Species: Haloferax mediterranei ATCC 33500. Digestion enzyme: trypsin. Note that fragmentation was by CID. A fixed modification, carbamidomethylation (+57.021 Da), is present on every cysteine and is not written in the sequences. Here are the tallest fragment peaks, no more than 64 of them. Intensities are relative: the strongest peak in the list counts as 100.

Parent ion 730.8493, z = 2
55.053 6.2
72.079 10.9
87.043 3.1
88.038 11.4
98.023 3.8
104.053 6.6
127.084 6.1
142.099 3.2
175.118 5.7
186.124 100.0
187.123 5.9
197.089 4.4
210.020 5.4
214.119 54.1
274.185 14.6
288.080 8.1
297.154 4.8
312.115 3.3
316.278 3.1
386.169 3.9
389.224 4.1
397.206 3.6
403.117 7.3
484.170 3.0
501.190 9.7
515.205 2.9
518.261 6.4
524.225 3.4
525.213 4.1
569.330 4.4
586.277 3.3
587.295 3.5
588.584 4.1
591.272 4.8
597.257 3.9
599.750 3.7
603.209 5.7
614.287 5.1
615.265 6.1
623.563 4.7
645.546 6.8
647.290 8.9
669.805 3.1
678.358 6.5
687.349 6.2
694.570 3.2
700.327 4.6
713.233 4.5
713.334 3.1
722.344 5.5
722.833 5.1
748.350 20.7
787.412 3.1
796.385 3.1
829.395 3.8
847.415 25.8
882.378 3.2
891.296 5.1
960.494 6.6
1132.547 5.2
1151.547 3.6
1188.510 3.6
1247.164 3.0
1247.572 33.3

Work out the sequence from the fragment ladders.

Precursor neutral mass is 1459.684 Da (m/z 730.8493, charge state 2+).

Beginning at water plus a proton (19.018), read the y ions from the C-terminus:
y1 175.118: +156.100 = R
y2 274.185: +99.067 = V
y4 518.261: +244.076 = a gap (could be D + E, or M(+15.99) + P, in either order)
y5 647.290: +129.029 = E
y6 748.350: +101.060 = T
y7 847.415: +99.065 = V
y8 960.494: +113.079 = L/I
y10 1132.547: +172.053 = a gap (could be D + G, in either order)
y11 1247.572: +115.025 = D
Between the last y ion and the whole peptide (MH+): 213.12 = a gap (could be G + R, or N + V, in either order)

b series from the N-terminal end, starting value H+ (1.007):
b2 214.119: +213.112 = a gap (could be G + R, or N + V, in either order)
b4 386.169: +172.050 = a gap (could be D + G, in either order)
b5 501.190: +115.021 = D
b6 614.287: +113.097 = L/I

Joining the ladders at b 386.169 and y 1132.547: 57.02 = G

So far the sequence reads (213.112 Da)DGDLVTE(244.076 Da)VR, with masses in place of the unread parts. L is written for L/I.

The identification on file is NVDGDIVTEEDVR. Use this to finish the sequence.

Gap 213.112 -> NV (213.111)
Gap 244.076 -> ED (244.070)
Whole peptide: calculated 1459.679 Da, measured 1459.684.

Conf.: 0.99
Peak assignments:
72.079,immonium V
88.038,immonium D
175.118,y1
186.124,a2
197.089,b2-NH3
214.119,b2
274.185,y2
288.080,int. DGD
312.115,b3-NH3
386.169,b4
484.170,b5-NH3
501.190,b5
518.261,y4
597.257,b6-NH3
614.287,b6
647.290,y5
713.334,b7
722.344,parent-NH3^2
748.350,y6
796.385,b8-H2O
829.395,y7-H2O
847.415,y7
960.494,y8
1132.547,y10
1247.572,y11